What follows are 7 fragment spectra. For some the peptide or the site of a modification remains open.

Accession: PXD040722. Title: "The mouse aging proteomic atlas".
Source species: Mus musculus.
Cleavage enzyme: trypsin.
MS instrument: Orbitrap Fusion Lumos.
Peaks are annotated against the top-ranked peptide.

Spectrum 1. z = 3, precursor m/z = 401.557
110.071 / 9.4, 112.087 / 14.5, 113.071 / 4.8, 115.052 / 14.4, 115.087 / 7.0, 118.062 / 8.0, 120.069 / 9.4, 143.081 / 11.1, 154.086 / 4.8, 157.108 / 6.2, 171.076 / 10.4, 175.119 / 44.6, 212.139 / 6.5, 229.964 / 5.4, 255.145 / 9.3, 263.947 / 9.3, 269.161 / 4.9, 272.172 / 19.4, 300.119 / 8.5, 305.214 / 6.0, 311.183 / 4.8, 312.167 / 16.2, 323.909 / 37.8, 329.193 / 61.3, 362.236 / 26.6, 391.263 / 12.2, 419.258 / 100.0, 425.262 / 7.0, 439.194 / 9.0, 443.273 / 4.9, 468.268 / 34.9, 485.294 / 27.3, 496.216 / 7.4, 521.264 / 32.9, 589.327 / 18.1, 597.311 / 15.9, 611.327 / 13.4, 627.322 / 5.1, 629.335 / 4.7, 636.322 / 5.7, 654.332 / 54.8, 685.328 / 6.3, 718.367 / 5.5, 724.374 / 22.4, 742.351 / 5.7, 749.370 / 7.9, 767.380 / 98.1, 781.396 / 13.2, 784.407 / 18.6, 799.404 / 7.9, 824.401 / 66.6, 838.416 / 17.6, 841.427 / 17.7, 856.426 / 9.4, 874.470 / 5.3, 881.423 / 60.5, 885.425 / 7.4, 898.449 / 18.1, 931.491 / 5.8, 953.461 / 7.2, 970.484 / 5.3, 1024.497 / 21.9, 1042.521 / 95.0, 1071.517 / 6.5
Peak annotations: 175.12 y1 +R; 272.17 y2 +P; 329.19 y3 +G; 485.29 y4 +R; 784.41 y7 +P(+15.99)GE; 841.43 y8 +G; 362.24 b1 +(+304.21)-G; 419.26 b2 +G; 589.33 b4 +P(+15.99)G; 718.37 b5 +E; 874.47 b6 +R; 931.49 b7 +G; 157.11 y1-H2O; 255.15 y2-NH3; 311.18 y3-H2O; 312.17 y3-NH3; 468.27 y4-NH3; 597.31 y5-NH3; 654.33 y6-NH3; 767.38 y7-NH3; 824.40 y8-NH3; 391.26 a2; 143.08 int. GP(+15.99)-CO; 171.08 int. GP(+15.99); 300.12 int. P(+15.99)GE; 112.09 R-NH3 immonium; 305.21 tag ion
Leading candidate: (+304.21)-GGP(+15.99)GERGPR
Assignment confidence: 75%
Next best: none

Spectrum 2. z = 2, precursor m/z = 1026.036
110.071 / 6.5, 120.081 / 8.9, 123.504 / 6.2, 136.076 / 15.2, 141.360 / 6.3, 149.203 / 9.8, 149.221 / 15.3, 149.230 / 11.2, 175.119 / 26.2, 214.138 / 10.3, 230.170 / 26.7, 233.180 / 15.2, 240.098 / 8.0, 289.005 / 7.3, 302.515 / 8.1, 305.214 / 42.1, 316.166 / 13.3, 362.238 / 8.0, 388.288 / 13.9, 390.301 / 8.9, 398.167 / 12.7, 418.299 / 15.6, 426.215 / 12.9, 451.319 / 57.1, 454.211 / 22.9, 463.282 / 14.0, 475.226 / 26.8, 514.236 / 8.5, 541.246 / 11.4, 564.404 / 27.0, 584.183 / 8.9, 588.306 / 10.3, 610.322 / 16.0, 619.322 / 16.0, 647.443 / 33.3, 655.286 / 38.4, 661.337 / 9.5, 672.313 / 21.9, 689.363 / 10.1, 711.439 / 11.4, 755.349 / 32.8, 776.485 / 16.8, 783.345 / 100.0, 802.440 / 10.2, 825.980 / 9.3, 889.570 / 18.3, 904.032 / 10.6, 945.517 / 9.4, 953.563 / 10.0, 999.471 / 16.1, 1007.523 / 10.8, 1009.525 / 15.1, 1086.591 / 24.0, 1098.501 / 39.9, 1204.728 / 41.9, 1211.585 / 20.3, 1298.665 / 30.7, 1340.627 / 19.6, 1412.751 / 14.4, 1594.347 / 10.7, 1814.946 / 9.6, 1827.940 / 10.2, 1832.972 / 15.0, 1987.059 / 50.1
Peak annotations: 451.32 y1 +K[+304.2071]; 564.40 y2 +I; 711.44 y3 +M[+15.9949]; 953.56 y5 +LE; 454.21 b1 +[+304.2071]-C[+45.9877]; 541.25 b2 +S; 655.29 b3 +N; 783.35 b4 +Q; 1098.50 b7 +PFA; 1211.59 b8 +L; 1340.63 b9 +E; 647.44 y3-CH4SO; 776.49 y4-CH4SO; 889.57 y5-CH4SO; 1204.73 y8-CH4SO; 426.22 a1; 755.35 a4; 316.17 int. PFA; 120.08 F immonium; 305.21 tag ion
Leading candidate: [+304.2071]-C[+45.9877]SNQPFALEM[+15.9949]IK[+304.2071]
Assignment confidence: 90%
Next best: none
Source protein: Rho guanine nucleotide exchange factor 12 (Arhgef12, Q8R4H2)
Position in protein: 888-899

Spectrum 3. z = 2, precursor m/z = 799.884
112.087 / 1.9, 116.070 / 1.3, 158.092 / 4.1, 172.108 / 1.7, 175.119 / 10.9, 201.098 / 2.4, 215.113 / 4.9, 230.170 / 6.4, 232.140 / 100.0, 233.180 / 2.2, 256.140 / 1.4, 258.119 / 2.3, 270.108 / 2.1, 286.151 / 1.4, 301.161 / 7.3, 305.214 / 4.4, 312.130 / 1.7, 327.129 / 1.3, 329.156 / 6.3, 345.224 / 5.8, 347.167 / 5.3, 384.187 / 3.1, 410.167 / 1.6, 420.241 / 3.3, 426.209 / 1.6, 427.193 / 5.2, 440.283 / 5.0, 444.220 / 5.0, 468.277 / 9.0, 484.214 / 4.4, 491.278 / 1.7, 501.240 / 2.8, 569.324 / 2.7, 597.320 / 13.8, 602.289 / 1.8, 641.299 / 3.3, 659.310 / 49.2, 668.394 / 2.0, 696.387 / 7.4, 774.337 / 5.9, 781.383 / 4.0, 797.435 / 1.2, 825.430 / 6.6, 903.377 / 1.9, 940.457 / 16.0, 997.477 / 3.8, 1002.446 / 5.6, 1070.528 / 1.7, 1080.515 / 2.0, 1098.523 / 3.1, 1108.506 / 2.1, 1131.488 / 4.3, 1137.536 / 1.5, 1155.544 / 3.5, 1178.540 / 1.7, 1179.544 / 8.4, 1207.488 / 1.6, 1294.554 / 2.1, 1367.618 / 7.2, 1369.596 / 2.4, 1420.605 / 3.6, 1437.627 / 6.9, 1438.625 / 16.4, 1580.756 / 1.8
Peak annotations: 175.12 y1 +R; 232.14 y2 +G; 347.17 y3 +N(+0.98); 444.22 y4 +P; 501.24 y5 +G; 602.29 y6 +T; 659.31 y7 +G; 774.34 y8 +D; 903.38 y9 +E; 1002.45 y10 +V; 1131.49 y11 +E; 468.28 b1 +(+304.21)-Y; 597.32 b2 +E; 696.39 b3 +V; 825.43 b4 +E; 940.46 b5 +D; 997.48 b6 +G; 1098.52 b7 +T; 1155.54 b8 +G; 1367.62 b10 +PN(+0.98); 158.09 y1-NH3; 215.11 y2-NH3; 329.16 y3-H2O; 426.21 y4-H2O; 427.19 y4-NH3; 484.21 y5-NH3; 641.30 y7-H2O; 1080.52 b7-H2O; 1137.54 b8-H2O; 440.28 a1; 569.32 a2; 668.39 a3; 797.44 a4; 1070.53 a7; 270.11 int. GPN(+0.98); 327.13 int. GPN(+0.98)G; 112.09 R-NH3 immonium; 305.21 tag ion
Leading candidate: (+304.21)-YEVEDGTGPN(+0.98)GR
Assignment confidence: 99%
Next best: none
Cleavages seen: 11 of 11
Source protein: Laminin subunit alpha-3 (Lama3, Q61789)
Position in protein: 728-739
Order not shown by the fragments: none

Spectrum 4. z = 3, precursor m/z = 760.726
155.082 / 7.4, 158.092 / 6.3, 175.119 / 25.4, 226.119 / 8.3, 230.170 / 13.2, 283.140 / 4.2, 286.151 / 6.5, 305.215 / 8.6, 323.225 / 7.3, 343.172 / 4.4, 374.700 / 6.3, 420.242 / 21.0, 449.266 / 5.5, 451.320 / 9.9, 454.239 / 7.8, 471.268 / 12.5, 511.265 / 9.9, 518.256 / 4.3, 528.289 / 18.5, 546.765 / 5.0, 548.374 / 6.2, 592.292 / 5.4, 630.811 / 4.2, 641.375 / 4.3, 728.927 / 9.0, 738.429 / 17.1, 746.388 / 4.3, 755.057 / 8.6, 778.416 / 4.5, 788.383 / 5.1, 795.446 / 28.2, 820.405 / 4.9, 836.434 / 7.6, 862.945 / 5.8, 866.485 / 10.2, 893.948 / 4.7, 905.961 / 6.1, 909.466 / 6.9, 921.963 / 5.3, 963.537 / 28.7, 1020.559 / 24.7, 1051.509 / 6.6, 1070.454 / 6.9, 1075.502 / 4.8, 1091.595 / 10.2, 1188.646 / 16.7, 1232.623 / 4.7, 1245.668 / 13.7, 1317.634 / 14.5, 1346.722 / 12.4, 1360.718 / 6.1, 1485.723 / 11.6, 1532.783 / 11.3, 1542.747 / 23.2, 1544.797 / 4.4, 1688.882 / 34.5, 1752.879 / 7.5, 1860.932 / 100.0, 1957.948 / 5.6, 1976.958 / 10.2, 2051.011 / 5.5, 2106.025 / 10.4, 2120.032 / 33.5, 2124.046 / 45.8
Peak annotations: 175.12 y1 +R; 471.27 y5; 528.29 y6 +G; 641.38 y7 +I; 738.43 y8 +P; 795.45 y9 +G; 866.49 y10 +A; 963.54 y11 +P; 1020.56 y12 +G; 1091.60 y13 +A; 1188.65 y14 +P; 1245.67 y15 +G; 1346.72 y16 +T; 1532.78 y18 +GE; 1688.88 y19 +R; 1860.93 y21 +GD; 420.24 b1 +(+304.21)-N(+0.98); 592.29 b3 +GD; 374.70 b4^2 +R; 518.26 b7^2 +GET; 546.77 b8^2 +G; 630.81 b10^2 +PA; 1317.63 b11 +G; 1485.72 b13 +PA; 1542.75 b14 +G; 820.41 b15^2 +P; 1752.88 b16 +I; 158.09 y1-NH3; 286.15 y3-NH3; 454.24 y5-NH3; 511.27 y6-NH3; 778.42 y9-NH3; 836.43 y19-NH3^2; 893.95 y20-NH3^2; 921.96 y21-H2O^2; 788.38 b5-NH3; 1075.50 b8-NH3; 449.27 a2; 755.06 precursor-NH3^3; 155.08 int. GP; 226.12 int. GPA; 283.14 int. GPAG; 343.17 int. RGE; 305.22 tag ion
Leading candidate: (+304.21)-N(+0.98)GDRGETGPAGPAGPIGPAGAR
Assignment confidence: 99%
Next best: none
Cleavages seen: 16 of 21
Source protein: Collagen alpha-1(I) chain (Col1a1, P11087)
Position in protein: 1052-1073
Order not shown by the fragments: G2-D3, G5-E6, P18-A21

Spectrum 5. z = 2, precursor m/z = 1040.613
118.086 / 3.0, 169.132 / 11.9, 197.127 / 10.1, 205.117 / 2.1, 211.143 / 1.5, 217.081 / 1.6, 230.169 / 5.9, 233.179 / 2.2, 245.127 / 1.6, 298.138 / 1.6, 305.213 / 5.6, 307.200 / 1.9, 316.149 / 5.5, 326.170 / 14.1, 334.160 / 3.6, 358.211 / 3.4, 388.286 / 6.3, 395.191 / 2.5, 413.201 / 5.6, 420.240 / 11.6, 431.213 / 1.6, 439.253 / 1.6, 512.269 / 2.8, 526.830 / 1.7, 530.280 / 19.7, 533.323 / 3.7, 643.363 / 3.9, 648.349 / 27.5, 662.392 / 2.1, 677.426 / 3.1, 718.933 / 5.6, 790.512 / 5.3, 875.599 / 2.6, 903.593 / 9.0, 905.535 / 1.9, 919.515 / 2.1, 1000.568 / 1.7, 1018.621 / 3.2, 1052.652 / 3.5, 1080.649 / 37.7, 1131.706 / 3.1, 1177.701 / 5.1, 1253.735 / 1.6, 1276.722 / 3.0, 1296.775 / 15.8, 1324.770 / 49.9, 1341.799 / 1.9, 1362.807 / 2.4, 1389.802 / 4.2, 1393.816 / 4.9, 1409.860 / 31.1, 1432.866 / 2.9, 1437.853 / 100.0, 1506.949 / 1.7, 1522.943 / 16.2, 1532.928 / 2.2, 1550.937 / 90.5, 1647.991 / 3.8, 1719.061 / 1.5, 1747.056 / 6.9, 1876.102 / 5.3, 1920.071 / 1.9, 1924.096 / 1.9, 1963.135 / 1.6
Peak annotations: 118.09 y1 +V; 205.12 y2 +S; 334.16 y3 +E; 530.28 y5 +PV; 643.36 y6 +L; 1000.57 y9 +PFL; 1432.87 y10 +K(+304.21); 420.24 b1 +(+304.21)-D; 533.32 b2 +L; 648.35 b3 +D; 1080.65 b4 +K(+304.21); 1177.70 b5 +P; 1324.77 b6 +F; 1437.85 b7 +L; 1550.94 b8 +L; 1647.99 b9 +P; 1747.06 b10 +V; 1876.10 b11 +E; 1963.14 b12 +S; 316.15 y3-H2O; 512.27 y5-H2O; 1532.93 b8-H2O; 1052.65 a4; 1296.78 a6; 1409.86 a7; 1522.94 a8; 1719.06 a10; 169.13 int. PV-CO; 197.13 int. PV; 211.14 int. LP; 217.08 int. ES; 245.13 int. PF; 326.17 int. PVE; 358.21 int. PFL; 413.20 int. PVES; 439.25 int. LPVE; 677.43 int. K(+304.21)PF; 790.51 int. K(+304.21)PFL; 305.21 tag ion
Leading candidate: (+304.21)-DLDK(+304.21)PFLLPVESV
Assignment confidence: 99%
Next best: none
Cleavages seen: 12 of 12
Source protein: Elongation factor Tu, mitochondrial (Tufm, Q8BFR5)
Position in protein: 253-265
Order not shown by the fragments: none

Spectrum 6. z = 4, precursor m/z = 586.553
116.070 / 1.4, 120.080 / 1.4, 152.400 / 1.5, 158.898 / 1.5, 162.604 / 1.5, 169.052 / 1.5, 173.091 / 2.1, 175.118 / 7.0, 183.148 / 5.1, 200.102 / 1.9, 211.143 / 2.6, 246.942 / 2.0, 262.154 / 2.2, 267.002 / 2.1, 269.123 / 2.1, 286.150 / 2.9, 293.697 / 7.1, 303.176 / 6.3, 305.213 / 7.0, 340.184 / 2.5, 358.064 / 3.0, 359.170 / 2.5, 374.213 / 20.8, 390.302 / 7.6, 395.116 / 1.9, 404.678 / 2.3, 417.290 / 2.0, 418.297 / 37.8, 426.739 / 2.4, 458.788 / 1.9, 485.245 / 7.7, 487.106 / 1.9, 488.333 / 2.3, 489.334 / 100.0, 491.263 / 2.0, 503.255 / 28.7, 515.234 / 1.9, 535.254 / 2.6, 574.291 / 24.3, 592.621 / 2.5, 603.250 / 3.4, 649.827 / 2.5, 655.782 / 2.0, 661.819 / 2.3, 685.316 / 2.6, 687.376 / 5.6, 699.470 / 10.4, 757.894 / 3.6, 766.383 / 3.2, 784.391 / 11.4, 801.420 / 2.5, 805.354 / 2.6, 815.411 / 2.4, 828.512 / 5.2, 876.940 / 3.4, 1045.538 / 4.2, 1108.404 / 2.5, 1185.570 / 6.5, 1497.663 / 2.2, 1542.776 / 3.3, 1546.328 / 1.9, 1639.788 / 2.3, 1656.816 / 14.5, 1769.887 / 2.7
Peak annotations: 175.12 y1 +R; 303.18 y2 +Q; 374.21 y3 +A; 503.26 y4 +E; 574.29 y5 +A; 687.38 y6 +L; 801.42 y7 +N; 1045.54 y9 +PF; 418.30 b1 +(+304.21)-I; 489.33 b2 +A; 699.47 b4 +PL; 828.51 b5 +E; 1185.57 b8 +E(+23.96)GM(+15.99); 1542.78 b11 +LPF; 1656.82 b12 +N; 1769.89 b13 +L; 286.15 y2-NH3; 485.25 y4-H2O; 784.39 y7-NH3; 1497.66 y13-H2O; 1639.79 b12-NH3; 390.30 a1; 183.15 int. PL-CO; 200.10 int. AQ; 211.14 int. PL; 340.18 int. PLE; 358.06 int. E(+23.96)GM(+15.99); 359.17 int. PFN; 487.11 int. EE(+23.96)GM(+15.99); 120.08 F immonium; 305.21 tag ion
Leading candidate: (+304.21)-IAPLEEGM(+15.99)LPFNLAEAQR with an aluminium ion in place of three protons (+23.958 Da); the site is not settled
Assignment confidence: 90%
Next best: none
Source protein: Electrogenic aspartate/glutamate antiporter SLC25A13, mitochondrial (Slc25a13, Q9QXX4)
Position in protein: 293-310

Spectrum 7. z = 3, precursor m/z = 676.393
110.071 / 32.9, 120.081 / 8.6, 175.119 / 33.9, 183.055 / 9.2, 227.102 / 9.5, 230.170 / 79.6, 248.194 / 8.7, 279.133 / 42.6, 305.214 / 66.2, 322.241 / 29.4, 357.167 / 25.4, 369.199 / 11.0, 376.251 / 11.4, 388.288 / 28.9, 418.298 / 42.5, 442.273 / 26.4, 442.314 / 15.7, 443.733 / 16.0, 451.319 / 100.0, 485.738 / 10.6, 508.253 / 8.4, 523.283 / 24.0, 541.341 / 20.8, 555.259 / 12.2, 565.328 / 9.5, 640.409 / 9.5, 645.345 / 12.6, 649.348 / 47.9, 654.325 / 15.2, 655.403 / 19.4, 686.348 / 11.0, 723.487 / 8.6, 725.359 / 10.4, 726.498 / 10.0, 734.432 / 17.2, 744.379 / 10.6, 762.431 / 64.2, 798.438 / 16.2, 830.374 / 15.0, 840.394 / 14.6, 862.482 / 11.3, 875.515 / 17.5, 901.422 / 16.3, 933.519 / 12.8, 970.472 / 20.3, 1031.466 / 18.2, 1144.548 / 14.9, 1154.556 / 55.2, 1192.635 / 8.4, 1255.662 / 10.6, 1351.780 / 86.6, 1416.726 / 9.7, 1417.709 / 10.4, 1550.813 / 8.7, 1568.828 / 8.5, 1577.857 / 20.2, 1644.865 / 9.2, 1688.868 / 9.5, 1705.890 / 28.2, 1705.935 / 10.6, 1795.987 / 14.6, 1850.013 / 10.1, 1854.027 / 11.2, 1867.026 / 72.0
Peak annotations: 451.32 y1 +K(+304.21); 442.31 y2^2 +K(+304.21); 523.28 b1 +(+304.21)-W(+31.99); 686.35 b2 +Y; 1031.47 b5 +SEE; 1144.55 b6 +L; 305.21 tag ion
Leading candidate: (+304.21)-W(+31.99)YSEELK(+304.21)K(+304.21)
Assignment confidence: 40%
Next best: none